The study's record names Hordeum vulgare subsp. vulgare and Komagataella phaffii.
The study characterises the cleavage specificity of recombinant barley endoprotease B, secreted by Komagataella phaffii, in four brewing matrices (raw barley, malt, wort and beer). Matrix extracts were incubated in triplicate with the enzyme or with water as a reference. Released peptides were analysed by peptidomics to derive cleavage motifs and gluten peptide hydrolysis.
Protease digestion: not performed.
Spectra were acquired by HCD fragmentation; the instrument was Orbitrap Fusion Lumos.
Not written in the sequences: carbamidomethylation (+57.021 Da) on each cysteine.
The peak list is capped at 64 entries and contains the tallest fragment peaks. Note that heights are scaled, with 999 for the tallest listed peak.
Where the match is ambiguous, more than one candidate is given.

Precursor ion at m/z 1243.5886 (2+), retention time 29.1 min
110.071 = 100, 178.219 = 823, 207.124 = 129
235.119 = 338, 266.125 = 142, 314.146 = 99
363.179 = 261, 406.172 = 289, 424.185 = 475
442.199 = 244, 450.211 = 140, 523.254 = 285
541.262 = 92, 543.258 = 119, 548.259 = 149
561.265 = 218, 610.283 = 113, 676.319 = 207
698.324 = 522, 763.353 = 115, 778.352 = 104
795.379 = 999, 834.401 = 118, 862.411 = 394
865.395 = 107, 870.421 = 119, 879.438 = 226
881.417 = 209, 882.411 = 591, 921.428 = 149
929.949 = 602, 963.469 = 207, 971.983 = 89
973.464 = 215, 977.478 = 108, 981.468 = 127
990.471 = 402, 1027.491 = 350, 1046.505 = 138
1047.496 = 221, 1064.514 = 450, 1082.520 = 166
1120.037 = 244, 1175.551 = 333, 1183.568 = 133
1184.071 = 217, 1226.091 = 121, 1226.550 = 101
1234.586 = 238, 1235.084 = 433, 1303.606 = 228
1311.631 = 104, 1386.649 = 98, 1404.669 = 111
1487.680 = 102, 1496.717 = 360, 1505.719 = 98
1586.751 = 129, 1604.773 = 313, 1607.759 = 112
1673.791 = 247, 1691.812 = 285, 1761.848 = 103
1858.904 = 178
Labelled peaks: 110.071 is imm(H); 207.124 is internal PH-CO; 235.119 is internal PH; 266.125 is internal HQ; 314.146 is internal QGQ; 363.179 is internal PHQ; 424.185 is b4-H2O; 442.199 is b4; 450.211 is internal SPHQ; 523.254 is b5-H2O; 541.262 is b5; 543.258 is y5-H2O; 548.259 is internal PHQGQ; 561.265 is y5; 610.283 is b6-H2O; 676.319 is internal PHQGQQ; 698.324 is y6; 778.352 is y7-NH3; 795.379 is y7; 862.411 is b8; 865.395 is y8-NH3; 881.417 is y16 2+; 882.411 is y8; 921.428 is y17-NH3 2+; 929.949 is y17 2+; 963.469 is b18 2+; 973.464 is y18 2+; 981.468 is y9; 990.471 is b9; 1027.491 is b19 2+; 1047.496 is b10; 1064.514 is y10-H2O; 1082.520 is y10; 1120.037 is b21 2+; 1175.551 is b11; 1183.568 is y11; 1184.071 is b22 2+; 1234.586 is prec-H2O 2+; 1235.084 is prec-NH3 2+; 1303.606 is b12; 1311.631 is y12; 1386.649 is b13-H2O; 1404.669 is b13; 1487.680 is b14-H2O; 1496.717 is y14; 1505.719 is b14; 1586.751 is b15-H2O; 1604.773 is b15; 1607.759 is y15-NH3; 1673.791 is b16-H2O; 1691.812 is b16; 1761.848 is y16; 1858.904 is y17
Top hit: (-17.03)-QQTTVSPHQGQQTTVSPHQGQQT
Probability: 0.99
Precursor mass error: +1.8 ppm | Backbone bonds with an ion: 18 of 22